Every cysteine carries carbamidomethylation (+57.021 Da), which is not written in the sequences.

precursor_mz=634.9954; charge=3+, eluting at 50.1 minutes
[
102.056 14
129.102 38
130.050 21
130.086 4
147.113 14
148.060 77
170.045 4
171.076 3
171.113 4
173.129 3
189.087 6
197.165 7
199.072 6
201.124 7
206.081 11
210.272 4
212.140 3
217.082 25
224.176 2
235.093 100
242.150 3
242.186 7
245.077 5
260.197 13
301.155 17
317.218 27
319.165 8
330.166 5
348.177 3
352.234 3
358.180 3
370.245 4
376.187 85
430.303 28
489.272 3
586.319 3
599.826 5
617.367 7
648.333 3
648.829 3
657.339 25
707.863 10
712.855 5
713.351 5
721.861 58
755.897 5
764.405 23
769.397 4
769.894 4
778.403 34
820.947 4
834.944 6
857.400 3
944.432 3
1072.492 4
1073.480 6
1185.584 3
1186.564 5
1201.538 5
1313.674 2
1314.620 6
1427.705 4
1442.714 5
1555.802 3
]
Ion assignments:
235.09: y2
148.06: y1
721.86: b12++
778.40: b13++
657.34: b11++
217.08: y2-H2O
130.05: y1-H2O
102.06: E immonium
242.19: b2
201.12: int. LS
834.94: b14++
1442.71: b12
713.35: b12-NH3++
245.08: int. ED
330.17: y3-H2O
599.83: b10++
712.86: b12-H2O++
769.89: b13-NH3++
370.25: b3
769.40: b13-H2O++
352.23: b3-H2O
242.15: int. LQ
348.18: y3
1555.80: b13
586.32: b5
648.83: b11-NH3++
173.13: int. LS-CO
648.33: b11-H2O++
224.18: b2-H2O
1313.67: b11
Match: KLQSEVDRLEDELLSE - almost certain
Chemical formula: C80H135N21O32 | Measured neutral mass: 1901.964 Da | Order not shown by the fragments: K1-L2, S4-E5, V6-E10

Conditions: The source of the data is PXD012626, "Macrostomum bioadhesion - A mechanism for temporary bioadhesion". Sample organism: Macrostomum lignano. Recorded for this sample: strain: DV1; material: tail tissue; extract: deglycosylated. Digestion of the proteins employed Lys-N. Peptides were fragmented with HCD and the spectra were recorded on Q Exactive.